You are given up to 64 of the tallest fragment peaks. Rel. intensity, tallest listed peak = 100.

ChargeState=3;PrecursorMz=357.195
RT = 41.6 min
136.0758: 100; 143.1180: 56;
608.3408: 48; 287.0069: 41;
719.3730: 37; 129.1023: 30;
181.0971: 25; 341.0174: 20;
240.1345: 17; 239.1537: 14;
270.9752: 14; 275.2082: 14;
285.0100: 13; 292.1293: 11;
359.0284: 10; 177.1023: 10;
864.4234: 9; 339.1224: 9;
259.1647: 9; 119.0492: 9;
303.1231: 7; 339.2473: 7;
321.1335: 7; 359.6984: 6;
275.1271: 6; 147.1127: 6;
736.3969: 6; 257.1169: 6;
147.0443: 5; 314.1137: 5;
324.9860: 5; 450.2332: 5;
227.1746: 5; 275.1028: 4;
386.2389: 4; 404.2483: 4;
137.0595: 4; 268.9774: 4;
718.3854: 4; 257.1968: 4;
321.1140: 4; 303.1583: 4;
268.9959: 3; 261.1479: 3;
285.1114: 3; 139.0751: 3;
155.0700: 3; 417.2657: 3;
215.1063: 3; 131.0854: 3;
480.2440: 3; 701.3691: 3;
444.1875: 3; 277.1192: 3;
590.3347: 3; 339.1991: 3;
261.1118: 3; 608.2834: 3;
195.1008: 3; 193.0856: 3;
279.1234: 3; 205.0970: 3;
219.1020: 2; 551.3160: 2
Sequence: GIYQGFEKK (prob. 99%)
Mods: none | Monoisotopic mass: 1068.5604 Da | Intensity explained: 53% | Backbone bonds with an ion: 7 of 8 | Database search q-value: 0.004 | Protein's organism: Homo sapiens | Order not shown by the fragments: G1-I2
Peak labels:
136.0758: 100 (immonium Y); 143.1180: 56 (a2);
608.3408: 48 (y5); 287.0069: 41 (?);
719.3730: 37 (y6-NH3); 129.1023: 30 (y1-H2O);
181.0971: 25 (?); 341.0174: 20 (?);
240.1345: 17 (?); 239.1537: 14 (?);
270.9752: 14 (?); 275.2082: 14 (y2);
285.0100: 13 (?); 292.1293: 11 (int. YQ);
359.0284: 10 (?); 177.1023: 10 (int. GF-CO);
864.4234: 9 (?); 339.1224: 9 (?);
259.1647: 9 (?); 119.0492: 9 (?);
303.1231: 7 (?); 339.2473: 7 (?);
321.1335: 7 (?); 359.6984: 6 (y6-H2O 2+);
275.1271: 6 (?); 147.1127: 6 (y1);
736.3969: 6 (y6); 257.1169: 6 (?);
147.0443: 5 (?); 314.1137: 5 (?);
324.9860: 5 (?); 450.2332: 5 (y7 2+);
227.1746: 5 (?); 275.1028: 4 (?);
386.2389: 4 (y3-H2O); 404.2483: 4 (y3);
137.0595: 4 (?); 268.9774: 4 (?);
718.3854: 4 (y6-H2O); 257.1968: 4 (y2-H2O);
321.1140: 4 (?); 303.1583: 4 (?);
268.9959: 3 (?); 261.1479: 3 (?);
285.1114: 3 (?); 139.0751: 3 (?);
155.0700: 3 (?); 417.2657: 3 (?);
215.1063: 3 (?); 131.0854: 3 (?);
480.2440: 3 (?); 701.3691: 3 (?);
444.1875: 3 (?); 277.1192: 3 (int. FE);
590.3347: 3 (y5-H2O); 339.1991: 3 (?);
261.1118: 3 (?); 608.2834: 3 (?);
195.1008: 3 (?); 193.0856: 3 (?);
279.1234: 3 (?); 205.0970: 3 (int. GF);
219.1020: 2 (?); 551.3160: 2 (y4)

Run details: Species: Homo sapiens. Experimental condition: material: primary tumor tissue (sigmoid colon); clinical group: colon adenocarcinoma; extract: HLA class I peptides (W6/32 immunoprecipitation). These peptides were analyzed without prior protease digestion. Note that the instrument was Orbitrap Ascend.